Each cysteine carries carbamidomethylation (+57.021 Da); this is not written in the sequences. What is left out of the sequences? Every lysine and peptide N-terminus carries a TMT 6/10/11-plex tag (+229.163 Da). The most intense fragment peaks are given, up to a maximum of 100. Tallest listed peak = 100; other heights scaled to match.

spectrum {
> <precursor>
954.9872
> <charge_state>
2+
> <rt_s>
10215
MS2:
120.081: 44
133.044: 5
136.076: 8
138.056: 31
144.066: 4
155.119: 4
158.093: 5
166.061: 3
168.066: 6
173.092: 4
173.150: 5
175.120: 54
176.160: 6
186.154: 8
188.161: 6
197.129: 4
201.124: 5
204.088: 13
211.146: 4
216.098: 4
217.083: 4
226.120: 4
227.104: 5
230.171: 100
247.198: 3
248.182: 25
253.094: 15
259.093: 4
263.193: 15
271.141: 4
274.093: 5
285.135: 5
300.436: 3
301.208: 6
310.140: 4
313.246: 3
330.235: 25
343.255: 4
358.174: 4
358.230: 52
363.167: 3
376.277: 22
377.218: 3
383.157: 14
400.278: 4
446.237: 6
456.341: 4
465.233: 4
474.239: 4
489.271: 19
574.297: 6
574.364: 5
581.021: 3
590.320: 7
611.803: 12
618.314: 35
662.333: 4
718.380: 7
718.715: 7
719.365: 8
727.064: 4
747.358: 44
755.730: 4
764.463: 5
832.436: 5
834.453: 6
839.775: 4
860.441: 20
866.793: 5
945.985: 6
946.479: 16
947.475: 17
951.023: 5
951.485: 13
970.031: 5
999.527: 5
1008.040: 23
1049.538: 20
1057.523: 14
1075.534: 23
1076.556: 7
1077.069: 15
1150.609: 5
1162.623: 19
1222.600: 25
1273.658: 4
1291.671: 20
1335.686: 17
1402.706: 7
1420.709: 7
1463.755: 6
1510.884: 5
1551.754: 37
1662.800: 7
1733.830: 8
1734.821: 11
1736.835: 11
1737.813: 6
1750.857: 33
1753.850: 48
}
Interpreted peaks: 120.081 imm(F) | 158.093 y(1)-17 | 175.120 y(1) | 201.124 internal IS | 216.098 internal SQ | 230.171 intact tag | 259.093 internal EQ[+0.9840] | 271.141 internal QAA | 330.235 a(1) | 358.174 y(3)-17 | 358.230 b(1) | 363.167 internal SQF | 446.237 y(4) | 489.271 b(2) | 574.297 y(5) | 590.320 a(3) | 618.314 b(3) | 719.365 a(4) | 747.358 b(4) | 834.453 y(7) | 860.441 b(5) | 945.985 precursor-18^2+ | 946.479 precursor-17^2+ | 947.475 b(6) | 1049.538 y(9) | 1057.523 b(7)-18 | 1075.534 b(7) | 1162.623 y(10) | 1222.600 b(8) | 1273.658 y(11)-18 | 1291.671 y(11) | 1335.686 b(9) | 1402.706 y(12)-18 | 1420.709 y(12) | 1463.755 b(10) | 1551.754 y(13)
Rank 1: QMEQ[+0.9840]ISQFLQAAER (prob. 0.99)
Calculated monoisotopic mass: 1907.9614 Da; Intensity explained: 56%; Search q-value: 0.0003; Source protein: Transgelin-2 (TAGLN2, P37802); Residues whose order the peaks leave open: A11-E13

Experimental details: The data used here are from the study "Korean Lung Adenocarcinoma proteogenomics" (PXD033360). The biological source of the sample is Homo sapiens. Experimental condition: material: lung tissue; clinical group: never-smoker lung adenocarcinoma without EGFR or ALK alteration; extract: tryptic peptides, high-pH reversed-phase fraction, global proteome; fraction: 15. The peptides come from proteins digested with trypsin. MS/MS on Q Exactive, fragmentation by HCD.